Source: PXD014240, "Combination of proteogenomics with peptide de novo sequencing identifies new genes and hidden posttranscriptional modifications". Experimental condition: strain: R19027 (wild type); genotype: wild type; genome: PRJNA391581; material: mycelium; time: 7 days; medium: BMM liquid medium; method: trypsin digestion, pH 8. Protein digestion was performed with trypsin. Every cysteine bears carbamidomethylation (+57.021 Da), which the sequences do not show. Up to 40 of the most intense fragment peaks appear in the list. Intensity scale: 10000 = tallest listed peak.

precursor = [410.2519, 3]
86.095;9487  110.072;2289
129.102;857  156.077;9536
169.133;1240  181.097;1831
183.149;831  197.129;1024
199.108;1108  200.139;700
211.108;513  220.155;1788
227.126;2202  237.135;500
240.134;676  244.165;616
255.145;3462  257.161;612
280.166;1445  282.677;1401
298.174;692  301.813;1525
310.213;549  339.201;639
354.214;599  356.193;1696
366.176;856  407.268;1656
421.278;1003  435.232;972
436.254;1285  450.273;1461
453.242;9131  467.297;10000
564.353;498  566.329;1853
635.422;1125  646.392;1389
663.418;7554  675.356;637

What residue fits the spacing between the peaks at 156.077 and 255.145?
The peaks are 99.068 apart, matching valine (V) with residue mass 99.068.

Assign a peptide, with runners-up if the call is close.
KQPIPVLPTVH
Confidence in the match: 0.99

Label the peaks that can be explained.
86.095 -> imm. L/I; 110.072 -> imm. H; 156.077 -> y1+; 169.133 -> internal PV-CO; 181.097 -> internal PT-H2O; 197.129 -> internal PV; 199.108 -> internal PT; 227.126 -> y4++; 237.135 -> y2-H2O+; 240.134 -> b2-NH3+; 255.145 -> y2+; 257.161 -> b2+; 280.166 -> internal PTV-H2O; 282.677 -> b5++; 298.174 -> internal PTV; 310.213 -> internal IPV; 339.201 -> internal QPI; 354.214 -> b3+; 356.193 -> y3+; 407.268 -> internal PIPV; 435.232 -> y4-H2O+; 436.254 -> internal QPIP; 450.273 -> b4-NH3+; 453.242 -> y4+; 467.297 -> b4+; 564.353 -> b5+; 566.329 -> y5+; 635.422 -> a6+; 646.392 -> b6-NH3+; 663.418 -> b6+

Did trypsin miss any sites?
Yes; the enzyme missed 1, after K1.

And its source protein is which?
Succinate dehydrogenase [ubiquinone] flavoprotein subunit, mitochondrial (SMACR_01605, A0A8S9A099), residues 398 to 408.